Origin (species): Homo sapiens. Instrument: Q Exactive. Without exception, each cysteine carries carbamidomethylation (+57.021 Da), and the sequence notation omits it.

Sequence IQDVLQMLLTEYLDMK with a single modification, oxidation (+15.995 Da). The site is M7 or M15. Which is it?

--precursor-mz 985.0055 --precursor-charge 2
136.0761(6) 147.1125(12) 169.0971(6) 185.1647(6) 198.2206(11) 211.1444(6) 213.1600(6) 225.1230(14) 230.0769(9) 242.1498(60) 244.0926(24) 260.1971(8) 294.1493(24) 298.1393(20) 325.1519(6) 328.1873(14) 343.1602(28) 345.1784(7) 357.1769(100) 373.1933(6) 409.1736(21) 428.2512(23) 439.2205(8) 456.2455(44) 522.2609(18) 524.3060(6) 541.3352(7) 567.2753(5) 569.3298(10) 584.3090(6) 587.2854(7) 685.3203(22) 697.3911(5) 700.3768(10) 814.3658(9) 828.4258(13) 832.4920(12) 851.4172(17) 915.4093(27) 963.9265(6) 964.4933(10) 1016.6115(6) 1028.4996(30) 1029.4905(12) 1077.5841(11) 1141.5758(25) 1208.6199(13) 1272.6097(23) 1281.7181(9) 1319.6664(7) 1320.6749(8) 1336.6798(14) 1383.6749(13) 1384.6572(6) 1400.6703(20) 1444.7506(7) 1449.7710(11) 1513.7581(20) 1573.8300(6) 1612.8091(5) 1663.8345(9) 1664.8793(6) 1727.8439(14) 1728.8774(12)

Modified at M15: IQDVLQMLLTEYLDM(ox)K. Checked against y7 at 915.4093, y8 at 1028.4996 and y9 at 1141.5758: M15 fits, no fit for M7.

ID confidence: confident
Explained peaks:
immonium Y 136.08
y1 147.11
internal VL-CO 185.16
internal VL 213.16
b2-NH3 225.12
b2 242.15
internal QD 244.09
y2 294.15
internal DVL 328.19
internal QDV 343.16
y3-CH4SO 345.18
b3 357.18
internal LQM 373.19
y3 409.17
a4 428.25
b4-NH3 439.22
b4 456.25
y4 522.26
a5 541.34
b5 569.33
y5 685.32
b6 697.39
y6 814.37
b7 828.43
y7-CH4SO 851.42
y7 915.41
y8-CH4SO 964.49
y8 1028.50
y8 M+1 1029.49
y9-CH4SO 1077.58
y9 1141.58
y10-CH4SO 1208.62
y10 1272.61
y11-CH4SO 1336.68
y11-NH3 1383.67
y11-NH3 M+1 1384.66
y11 1400.67
y12-CH4SO 1449.77
y12 1513.76
y13 1612.81
y14 1727.84